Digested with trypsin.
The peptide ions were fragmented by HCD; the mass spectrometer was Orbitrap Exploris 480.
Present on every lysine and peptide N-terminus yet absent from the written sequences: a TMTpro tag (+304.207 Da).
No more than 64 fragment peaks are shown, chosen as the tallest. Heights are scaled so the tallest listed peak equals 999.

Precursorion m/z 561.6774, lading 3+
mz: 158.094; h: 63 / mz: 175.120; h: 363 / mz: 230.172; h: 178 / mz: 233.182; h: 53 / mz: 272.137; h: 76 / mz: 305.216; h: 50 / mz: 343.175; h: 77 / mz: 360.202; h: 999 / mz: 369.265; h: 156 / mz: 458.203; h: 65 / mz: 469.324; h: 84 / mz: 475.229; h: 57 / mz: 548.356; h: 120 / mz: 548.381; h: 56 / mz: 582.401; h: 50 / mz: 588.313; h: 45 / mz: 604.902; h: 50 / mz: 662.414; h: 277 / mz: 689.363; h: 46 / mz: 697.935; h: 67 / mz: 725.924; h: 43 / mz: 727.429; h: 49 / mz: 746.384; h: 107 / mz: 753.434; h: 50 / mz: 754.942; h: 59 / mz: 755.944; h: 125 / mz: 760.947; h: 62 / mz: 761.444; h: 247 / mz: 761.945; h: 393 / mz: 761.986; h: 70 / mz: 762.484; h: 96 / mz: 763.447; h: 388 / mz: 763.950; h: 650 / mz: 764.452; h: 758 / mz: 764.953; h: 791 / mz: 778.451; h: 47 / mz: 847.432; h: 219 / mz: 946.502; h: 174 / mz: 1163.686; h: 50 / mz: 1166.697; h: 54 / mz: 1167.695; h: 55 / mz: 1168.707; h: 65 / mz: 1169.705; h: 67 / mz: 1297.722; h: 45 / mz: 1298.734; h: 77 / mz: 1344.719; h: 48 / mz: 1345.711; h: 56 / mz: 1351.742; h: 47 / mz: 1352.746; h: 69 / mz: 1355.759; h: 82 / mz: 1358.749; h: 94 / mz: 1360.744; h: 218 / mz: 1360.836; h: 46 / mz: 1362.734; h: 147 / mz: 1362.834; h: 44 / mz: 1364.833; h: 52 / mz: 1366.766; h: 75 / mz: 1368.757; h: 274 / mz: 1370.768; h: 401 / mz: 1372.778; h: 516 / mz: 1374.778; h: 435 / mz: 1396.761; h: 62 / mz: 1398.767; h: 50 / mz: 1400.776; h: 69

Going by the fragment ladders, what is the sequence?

From precursor m/z 561.6774 and charge 3+, the neutral mass comes to 1682.010 Da.

The y ladder begins at 19.018 (water plus a proton) and is read from the C-terminus:
y1 175.120: +156.102 = R
y3 360.202: +185.082 = a gap that may be A + N, or G + Q (this step gives no order)
y4 475.229: +115.027 = D
y5 588.313: +113.084 = L/I
y6 689.363: +101.050 = T
y7 746.384: +57.021 = G
y8 847.432: +101.048 = T
y9 946.502: +99.070 = V
Beyond the last y ion, up to the whole peptide (MH+): 736.52 = K(+304.21) with the terminal +304.21

What the steps support is KVTGTLD[185.082]R; they leave the rest open. L stands for leucine or isoleucine, which have the same mass.

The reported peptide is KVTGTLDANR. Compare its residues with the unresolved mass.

185.082 Da is AN, whose residues add up to 185.080.
Calculated mass 1681.997 Da; observed 1682.010 Da.

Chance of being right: 0.99
Peak annotations:
| m/z | ion |
|---|---|
| 158.094 | y1-NH3 |
| 175.120 | y1 |
| 272.137 | y2-NH3 |
| 305.216 | whole tag |
| 343.175 | y3-NH3 |
| 360.202 | y3 |
| 369.265 | b1++ |
| 458.203 | y4-NH3 |
| 469.324 | b3++ |
| 475.229 | y4 |
| 548.356 | b5++ |
| 588.313 | y5 |
| 604.902 | b6++ |
| 662.414 | b7++ |
| 689.363 | y6 |
| 697.935 | b8++ |
| 746.384 | y7 |
| 847.432 | y8 |
| 946.502 | y9 |